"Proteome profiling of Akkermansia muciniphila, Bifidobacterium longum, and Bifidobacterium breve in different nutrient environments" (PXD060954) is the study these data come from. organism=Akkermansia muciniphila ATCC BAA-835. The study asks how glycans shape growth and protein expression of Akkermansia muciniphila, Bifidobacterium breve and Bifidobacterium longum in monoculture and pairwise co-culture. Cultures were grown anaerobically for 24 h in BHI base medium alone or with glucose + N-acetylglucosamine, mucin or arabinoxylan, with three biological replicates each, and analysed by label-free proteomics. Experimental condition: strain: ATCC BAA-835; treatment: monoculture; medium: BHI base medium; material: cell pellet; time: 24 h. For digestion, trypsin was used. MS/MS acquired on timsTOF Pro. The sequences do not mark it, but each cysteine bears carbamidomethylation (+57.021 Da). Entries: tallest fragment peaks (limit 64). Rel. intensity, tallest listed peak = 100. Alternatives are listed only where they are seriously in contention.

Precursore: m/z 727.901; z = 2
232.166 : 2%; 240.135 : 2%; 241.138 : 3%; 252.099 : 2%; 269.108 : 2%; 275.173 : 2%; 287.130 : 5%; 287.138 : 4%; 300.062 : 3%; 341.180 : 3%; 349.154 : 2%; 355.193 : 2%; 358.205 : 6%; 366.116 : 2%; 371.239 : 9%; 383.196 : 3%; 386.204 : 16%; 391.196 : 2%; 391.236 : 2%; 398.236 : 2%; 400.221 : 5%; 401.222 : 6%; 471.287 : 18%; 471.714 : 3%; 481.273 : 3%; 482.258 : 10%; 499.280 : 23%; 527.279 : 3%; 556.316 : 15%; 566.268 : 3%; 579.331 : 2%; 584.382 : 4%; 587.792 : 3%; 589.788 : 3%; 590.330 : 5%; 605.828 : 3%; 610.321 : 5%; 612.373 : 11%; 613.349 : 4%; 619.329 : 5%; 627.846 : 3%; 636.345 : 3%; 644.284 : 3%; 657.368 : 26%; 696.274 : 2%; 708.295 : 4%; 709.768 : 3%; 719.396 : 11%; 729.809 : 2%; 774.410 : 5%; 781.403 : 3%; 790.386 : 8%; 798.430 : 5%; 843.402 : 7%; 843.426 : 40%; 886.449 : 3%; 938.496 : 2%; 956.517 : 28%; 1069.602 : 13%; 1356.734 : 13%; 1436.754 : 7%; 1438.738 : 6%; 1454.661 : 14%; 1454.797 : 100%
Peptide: VTGQIIDATGQPVR
Certainty: 99%
Modifications: none; Intensity explained: 64%; Bond coverage: 8 of 13; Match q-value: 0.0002; Protein match: Type II and III secretion system protein (Amuc_1098, B2UR39); Organism: Akkermansia muciniphila; Measured neutral mass: 1453.787 Da; Specificity: one end was not made by the enzyme; Order not shown by the fragments: V1-T2, G3-Q4, D7-A8, P12-R14
Ions assigned:
| m/z | ion |
|---|---|
| 240.135 | b3-H2O |
| 371.239 | y3 |
| 386.204 | b4 |
| 400.221 | internal TGQI |
| 481.273 | b5-H2O |
| 482.258 | b5-NH3 |
| 499.280 | b5 |
| 556.316 | y5 |
| 590.330 | y11-H2O(2+) |
| 612.373 | b6 |
| 619.329 | y12-NH3(2+) |
| 627.846 | y12(2+) |
| 657.368 | y6 |
| 719.396 | parent-NH3(2+) |
| 781.403 | b8-NH3 |
| 798.430 | b8 |
| 843.426 | y8 |
| 938.496 | b10-H2O |
| 956.517 | b10 |
| 1069.602 | y10 |
| 1454.797 | parent |